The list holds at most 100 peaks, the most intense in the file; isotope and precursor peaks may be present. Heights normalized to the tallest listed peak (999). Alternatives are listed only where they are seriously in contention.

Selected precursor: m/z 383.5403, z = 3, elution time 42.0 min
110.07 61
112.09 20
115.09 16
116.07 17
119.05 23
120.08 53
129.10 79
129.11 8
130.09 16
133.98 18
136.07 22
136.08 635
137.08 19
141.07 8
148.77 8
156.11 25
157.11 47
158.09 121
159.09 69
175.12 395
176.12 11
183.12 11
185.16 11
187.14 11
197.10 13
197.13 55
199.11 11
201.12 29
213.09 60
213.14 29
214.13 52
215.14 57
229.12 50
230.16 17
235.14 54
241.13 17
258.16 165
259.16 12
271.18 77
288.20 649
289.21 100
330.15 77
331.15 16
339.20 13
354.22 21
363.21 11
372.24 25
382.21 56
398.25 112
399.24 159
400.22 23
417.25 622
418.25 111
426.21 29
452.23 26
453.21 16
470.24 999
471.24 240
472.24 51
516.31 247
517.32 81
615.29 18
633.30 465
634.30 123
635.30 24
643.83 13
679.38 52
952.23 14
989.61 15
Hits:
1) RTPDYVQ(deam)IR (99%)
Formula: C50H81N15O16
Precursor error: +0.4 ppm
Bonds covered: 6 of 8
Species: Homo sapiens
Neutral mass: 1147.599 Da
Labelled peaks: 175.12 (y1), 288.20 (y2), 417.25 (y3), 516.31 (y4), 679.38 (y5), 258.16 (b2), 470.24 (b4), 633.30 (b5), 157.11 (y1-H2O), 158.09 (y1-NH3), 271.18 (y2-NH3), 399.24 (y3-H2O), 400.22 (y3-NH3), 241.13 (b2-NH3), 452.23 (b4-H2O), 453.21 (b4-NH3), 615.29 (b5-H2O), 230.16 (a2), 199.11 (internal TP), 201.12 (internal VQ(deam)-CO), 213.09 (internal PD), 229.12 (internal VQ(deam)), 112.09 (imm. R-NH3), 136.08 (imm. Y), 137.08 (imm. Y iso1), 176.12 (y1 iso1), 259.16 (b2 iso1), 289.21 (y2 iso1), 418.25 (y3 iso1), 471.24 (b4 iso1), 472.24 (b4 iso2), 517.32 (y4 iso1), 634.30 (b5 iso1), 635.30 (b5 iso2)

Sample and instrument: Species sampled: Homo sapiens. The proteins underwent trypsin digestion. Fragment ions were generated by HCD.